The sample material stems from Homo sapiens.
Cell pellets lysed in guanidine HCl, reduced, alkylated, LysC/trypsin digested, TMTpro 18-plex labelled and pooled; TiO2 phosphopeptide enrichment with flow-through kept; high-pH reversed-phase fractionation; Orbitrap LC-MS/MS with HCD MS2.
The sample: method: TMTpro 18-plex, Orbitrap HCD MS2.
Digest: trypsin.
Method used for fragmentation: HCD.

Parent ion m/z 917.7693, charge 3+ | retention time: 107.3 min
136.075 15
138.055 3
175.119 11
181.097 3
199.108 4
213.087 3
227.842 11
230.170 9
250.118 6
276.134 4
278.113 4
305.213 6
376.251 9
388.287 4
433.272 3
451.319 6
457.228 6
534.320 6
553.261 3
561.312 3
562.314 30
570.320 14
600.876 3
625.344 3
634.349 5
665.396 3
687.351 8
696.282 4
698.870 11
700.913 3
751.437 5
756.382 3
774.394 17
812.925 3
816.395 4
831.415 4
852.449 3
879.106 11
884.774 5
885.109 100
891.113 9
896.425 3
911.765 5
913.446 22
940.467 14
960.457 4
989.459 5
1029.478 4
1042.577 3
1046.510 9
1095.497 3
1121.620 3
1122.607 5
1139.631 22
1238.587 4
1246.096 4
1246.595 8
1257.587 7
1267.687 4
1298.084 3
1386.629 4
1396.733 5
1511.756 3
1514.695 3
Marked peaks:
175.119 → y1
1042.577 → y7
1139.631 → y8
570.320 → y8^2+
1267.687 → y9
634.349 → y9^2+
1396.733 → y10
698.870 → y10^2+
1511.756 → y11
756.382 → y11^2+
812.925 → y12^2+
896.425 → y13^2+
989.459 → y15^2+
1095.497 → y17^2+
376.251 → b1
433.272 → b2
562.314 → b3
774.394 → b5
831.415 → b6
960.457 → b7
1121.620 → y8-H2O
1122.607 → y8-NH3
561.312 → y8-H2O^2+
625.344 → y9-H2O^2+
940.467 → y15-H3PO4^2+
1046.510 → y17-H3PO4^2+
1029.478 → b8-H3PO4
1257.587 → b10-H3PO4
1386.629 → b11-H3PO4
1514.695 → b12-H3PO4
534.320 → a3
885.109 → parent-H3PO4^3+
911.765 → parent-H2O^3+
213.087 → internal PD
305.213 → whole tag
Candidate peptides:
1) [+304.2071]-AGEPDGES[+79.9663]LDEQPSSSSSK[+304.2071]R 0.99
Mods: a TMTpro tag on the N-terminus, phosphorylation on S8 and a TMTpro tag on K19 | Mass error: -1.2 ppm | Share of listed intensity explained: 66% | Bond coverage: 13 of 19 | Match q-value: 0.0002